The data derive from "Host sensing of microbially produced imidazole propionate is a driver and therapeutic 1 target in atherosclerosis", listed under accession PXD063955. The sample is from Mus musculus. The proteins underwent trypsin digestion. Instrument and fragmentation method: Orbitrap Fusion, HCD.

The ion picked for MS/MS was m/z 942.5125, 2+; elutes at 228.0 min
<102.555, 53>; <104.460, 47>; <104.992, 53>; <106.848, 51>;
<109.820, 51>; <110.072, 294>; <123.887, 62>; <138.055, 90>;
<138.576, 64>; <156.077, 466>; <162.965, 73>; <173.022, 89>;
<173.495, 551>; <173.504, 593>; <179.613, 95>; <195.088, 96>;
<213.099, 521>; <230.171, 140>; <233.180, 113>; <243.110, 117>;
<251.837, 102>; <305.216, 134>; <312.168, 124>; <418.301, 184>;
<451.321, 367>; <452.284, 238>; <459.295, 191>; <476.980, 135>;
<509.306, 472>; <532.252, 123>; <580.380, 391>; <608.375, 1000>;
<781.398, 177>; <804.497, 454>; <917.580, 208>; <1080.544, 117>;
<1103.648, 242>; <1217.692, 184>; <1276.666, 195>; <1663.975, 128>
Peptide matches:
* (tmtpro)-FGVPVIADGGIQNVGH, probability 90%
Matched intensity: 62% | Bond coverage: 10 of 15 | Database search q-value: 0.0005 | Observed mass: 1883.010 Da | Stretches of unproven order: P4-V5, A7-D8, I11-N13
Annotation:
| m/z | ion |
|---|---|
| 608.375 | b3 |
| 213.099 | y2 |
| 509.306 | b2 |
| 156.077 | y1 |
| 804.497 | b5 |
| 580.380 | a3 |
| 110.072 | H immonium |
| 1103.648 | b8 |
| 452.284 | b1 |
| 917.580 | b6 |
| 1276.666 | y13 |
| 1217.692 | b10 |
| 781.398 | y8 |
| 305.216 | tag ion |
| 312.168 | y3 |
| 1080.544 | y11 |
| 243.110 | internal QN |
| 195.088 | y2-H2O |